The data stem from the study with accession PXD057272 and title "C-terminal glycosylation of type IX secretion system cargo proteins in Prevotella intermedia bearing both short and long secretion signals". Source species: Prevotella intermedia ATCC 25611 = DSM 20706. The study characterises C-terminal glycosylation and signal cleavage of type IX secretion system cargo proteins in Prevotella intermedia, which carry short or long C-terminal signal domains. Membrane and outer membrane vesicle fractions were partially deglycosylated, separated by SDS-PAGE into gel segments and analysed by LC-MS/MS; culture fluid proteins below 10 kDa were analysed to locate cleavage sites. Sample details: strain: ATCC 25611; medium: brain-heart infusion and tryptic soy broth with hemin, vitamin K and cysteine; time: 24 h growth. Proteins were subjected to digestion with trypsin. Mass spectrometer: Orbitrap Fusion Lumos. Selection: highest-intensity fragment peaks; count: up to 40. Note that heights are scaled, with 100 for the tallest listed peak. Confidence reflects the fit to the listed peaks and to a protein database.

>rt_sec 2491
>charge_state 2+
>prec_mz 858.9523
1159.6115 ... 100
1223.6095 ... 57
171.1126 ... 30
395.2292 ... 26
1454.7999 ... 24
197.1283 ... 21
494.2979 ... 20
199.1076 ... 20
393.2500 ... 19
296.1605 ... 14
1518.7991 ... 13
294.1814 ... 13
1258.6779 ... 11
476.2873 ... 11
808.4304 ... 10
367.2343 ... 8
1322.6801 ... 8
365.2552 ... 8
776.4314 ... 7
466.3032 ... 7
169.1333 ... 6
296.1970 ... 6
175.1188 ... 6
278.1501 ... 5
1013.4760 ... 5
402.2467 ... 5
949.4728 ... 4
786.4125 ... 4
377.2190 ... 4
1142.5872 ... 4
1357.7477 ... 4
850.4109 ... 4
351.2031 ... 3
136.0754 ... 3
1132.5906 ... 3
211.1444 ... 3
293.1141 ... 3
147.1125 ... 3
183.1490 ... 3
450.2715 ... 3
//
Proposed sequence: TPPVVPIYTAM(+15.99)ENLR, probability 99%
Modifications: oxidation on M11
Formula: C77H125N19O23S
Calculated mass: 1715.8916 Da
Protein match: Phosphoserine aminotransferase (serC, A0A2D3L5L3)
Protein positions: 232-246
Species: Prevotella intermedia
Measured neutral mass: 1715.890 Da
Termini: one end was not made by the enzyme
Residues the ladder does not order: P6-I7, T9-E12, N13-L14
Annotated peaks: 136.08: Y immonium, 169.13: internal PV-CO, 171.11: a_2, 175.12: y_1, 183.15: internal PI-CO, 197.13: internal PV, 199.11: b_2, 211.14: internal PI, 278.15: b_3-H2O, 294.18: internal PPV, 296.16: b_3, 296.20: internal PVV, 367.23: a_4, 377.22: b_4-H2O, 393.25: internal PPVV, 395.23: b_4, 402.25: y_3, 466.30: a_5, 476.29: b_5-H2O, 494.30: b_5, 776.43: y_14-CH4SO^2, 786.41: y_7-CH4SO, 808.43: y_14^2, 850.41: y_7, 949.47: y_8-CH4SO, 1013.48: y_8, 1159.61: y_10-CH4SO, 1223.61: y_10, 1258.68: y_11-CH4SO, 1322.68: y_11, 1357.75: y_12-CH4SO, 1454.80: y_13-CH4SO, 1518.80: y_13